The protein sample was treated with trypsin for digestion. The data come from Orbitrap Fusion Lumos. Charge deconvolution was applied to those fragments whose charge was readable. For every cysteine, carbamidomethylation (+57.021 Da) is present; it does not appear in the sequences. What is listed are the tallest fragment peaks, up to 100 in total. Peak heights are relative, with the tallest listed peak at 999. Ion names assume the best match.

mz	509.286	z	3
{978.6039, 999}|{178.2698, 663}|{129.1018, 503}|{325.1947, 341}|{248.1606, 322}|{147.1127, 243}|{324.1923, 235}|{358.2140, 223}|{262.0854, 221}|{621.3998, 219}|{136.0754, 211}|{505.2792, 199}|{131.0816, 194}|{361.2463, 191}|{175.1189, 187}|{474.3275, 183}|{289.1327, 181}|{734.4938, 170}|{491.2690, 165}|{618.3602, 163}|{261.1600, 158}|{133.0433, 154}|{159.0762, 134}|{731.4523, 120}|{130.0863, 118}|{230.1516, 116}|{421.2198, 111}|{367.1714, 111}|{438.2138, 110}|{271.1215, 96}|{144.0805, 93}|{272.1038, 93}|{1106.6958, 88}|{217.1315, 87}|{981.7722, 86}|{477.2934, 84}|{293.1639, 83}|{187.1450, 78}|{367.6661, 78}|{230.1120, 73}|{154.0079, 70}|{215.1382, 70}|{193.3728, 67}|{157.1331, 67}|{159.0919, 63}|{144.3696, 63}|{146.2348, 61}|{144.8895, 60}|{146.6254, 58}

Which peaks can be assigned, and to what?
* 147.1127 = y1
* 248.1606 = y2
* 361.2463 = y3
* 474.3275 = y4
* 621.3998 = y5
* 978.6039 = y8
* 1106.6958 = y9
* 159.0762 = b2
* 129.1018 = y1-H2O
* 130.0863 = y1-NH3
* 230.1516 = y2-H2O
* 131.0816 = a2
* 358.2140 = internal PFL
* 505.2792 = internal PFLF
* 731.4523 = internal PFLFLL
* 133.0433 = imm. C(cam)

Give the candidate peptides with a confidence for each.
* ASTCKPFLFLLTK	99%